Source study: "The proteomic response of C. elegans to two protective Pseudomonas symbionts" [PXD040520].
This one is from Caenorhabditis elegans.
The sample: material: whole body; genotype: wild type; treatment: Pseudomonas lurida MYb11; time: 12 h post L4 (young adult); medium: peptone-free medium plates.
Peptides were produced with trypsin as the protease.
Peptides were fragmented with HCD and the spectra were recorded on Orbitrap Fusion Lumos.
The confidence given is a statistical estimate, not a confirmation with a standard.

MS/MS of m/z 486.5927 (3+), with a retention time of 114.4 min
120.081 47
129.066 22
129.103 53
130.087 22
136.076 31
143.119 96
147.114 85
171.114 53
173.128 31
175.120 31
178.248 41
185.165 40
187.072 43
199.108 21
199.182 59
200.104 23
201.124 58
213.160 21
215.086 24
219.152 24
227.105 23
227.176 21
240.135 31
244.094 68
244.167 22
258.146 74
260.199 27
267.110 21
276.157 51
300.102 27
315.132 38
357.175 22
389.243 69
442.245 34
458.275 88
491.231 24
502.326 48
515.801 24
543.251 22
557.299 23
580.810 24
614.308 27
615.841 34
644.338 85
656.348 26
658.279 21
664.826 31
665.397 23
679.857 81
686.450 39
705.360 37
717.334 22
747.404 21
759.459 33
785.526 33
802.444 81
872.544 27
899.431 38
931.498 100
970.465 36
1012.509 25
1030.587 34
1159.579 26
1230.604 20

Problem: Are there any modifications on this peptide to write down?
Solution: No modification to report.

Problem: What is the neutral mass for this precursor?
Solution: (m/z − 1.00728) × 3 = 1456.756 Da.

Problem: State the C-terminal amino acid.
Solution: Lysine, i.e. K.

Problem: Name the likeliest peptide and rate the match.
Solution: VAGADIEHYLLEK (confidence 99%)

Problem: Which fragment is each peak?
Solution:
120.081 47 ?
129.066 22 ?
129.103 53 y_1-H2O
130.087 22 y_1-NH3
136.076 31 imm Y
143.119 96 a_2
147.114 85 y_1
171.114 53 b_2
173.128 31 ?
175.120 31 ?
178.248 41 ?
185.165 40 ?
187.072 43 ?
199.108 21 ?
199.182 59 ?
200.104 23 int(AGA)
201.124 58 ?
213.160 21 ?
215.086 24 ?
219.152 24 ?
227.105 23 ?
227.176 21 ?
240.135 31 ?
244.094 68 int(GAD)
244.167 22 ?
258.146 74 y_2-H2O
260.199 27 ?
267.110 21 ?
276.157 51 y_2
300.102 27 ?
315.132 38 int(AGAD)
357.175 22 ?
389.243 69 y_3
442.245 34 ?
458.275 88 ?
491.231 24 ?
502.326 48 y_4
515.801 24 ?
543.251 22 ?
557.299 23 ?
580.810 24 ?
614.308 27 ?
615.841 34 ?
644.338 85 y_11++
656.348 26 ?
658.279 21 ?
664.826 31 ?
665.397 23 y_5
679.857 81 y_12++
686.450 39 ?
705.360 37 ?
717.334 22 ?
747.404 21 ?
759.459 33 ?
785.526 33 ?
802.444 81 y_6
872.544 27 ?
899.431 38 ?
931.498 100 y_7
970.465 36 ?
1012.509 25 ?
1030.587 34 ?
1159.579 26 ?
1230.604 20 ?

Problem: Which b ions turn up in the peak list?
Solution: b2.

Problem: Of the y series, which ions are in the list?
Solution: y1, y2, y3, y4, y5, y6, y7, y11 and y12.